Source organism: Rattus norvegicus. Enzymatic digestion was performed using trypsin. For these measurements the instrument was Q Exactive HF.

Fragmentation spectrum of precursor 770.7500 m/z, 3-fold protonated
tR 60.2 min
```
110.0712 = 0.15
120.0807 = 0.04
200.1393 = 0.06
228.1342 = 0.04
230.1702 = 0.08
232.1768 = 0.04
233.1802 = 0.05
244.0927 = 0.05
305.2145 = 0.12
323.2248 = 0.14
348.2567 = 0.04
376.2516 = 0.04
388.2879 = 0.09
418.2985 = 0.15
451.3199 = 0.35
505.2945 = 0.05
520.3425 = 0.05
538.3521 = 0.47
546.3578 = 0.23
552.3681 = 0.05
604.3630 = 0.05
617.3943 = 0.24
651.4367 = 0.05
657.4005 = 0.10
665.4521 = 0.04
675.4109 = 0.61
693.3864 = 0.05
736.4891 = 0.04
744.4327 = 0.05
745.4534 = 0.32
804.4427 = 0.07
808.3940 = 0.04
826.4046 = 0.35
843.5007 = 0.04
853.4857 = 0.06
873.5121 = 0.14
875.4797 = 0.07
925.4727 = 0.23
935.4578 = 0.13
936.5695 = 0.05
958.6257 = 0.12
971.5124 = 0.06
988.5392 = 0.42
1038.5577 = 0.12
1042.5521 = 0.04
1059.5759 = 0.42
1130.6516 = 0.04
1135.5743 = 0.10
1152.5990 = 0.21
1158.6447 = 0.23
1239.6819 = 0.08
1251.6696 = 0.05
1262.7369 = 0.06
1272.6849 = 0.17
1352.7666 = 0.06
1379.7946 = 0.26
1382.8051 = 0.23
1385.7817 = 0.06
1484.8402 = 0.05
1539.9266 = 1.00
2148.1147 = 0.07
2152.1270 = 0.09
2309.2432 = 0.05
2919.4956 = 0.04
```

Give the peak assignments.
mz,ion
451.3199,y1
538.3521,y2
675.4109,y3
826.4046,y4
925.4727,y5
1038.5577,y6
1152.5990,y7
1251.6696,y8
418.2985,b1
546.3578,b2
617.3943,b3
745.4534,b4
873.5121,b5
988.5392,b6
1059.5759,b7
1158.6447,b8
1272.6849,b9
1385.7817,b10
1484.8402,b11
520.3425,y2-H2O
657.4005,y3-H2O
808.3940,y4-H2O
1135.5743,y7-NH3
971.5124,b6-NH3
1042.5521,b7-NH3
1130.6516,a8
200.1393,int(NI-CO)
228.1342,int(NI)
244.0927,int(QD)
110.0712,Imm-H
305.2145,intact tag

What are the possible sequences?
(tmtpro)-LQAQQDAVNIVC(triox)HSK(tmtpro)
P(correct): 90%

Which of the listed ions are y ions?
y1, y2, y3, y4, y5, y6, y7 and y8.

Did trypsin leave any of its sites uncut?
Count: 0.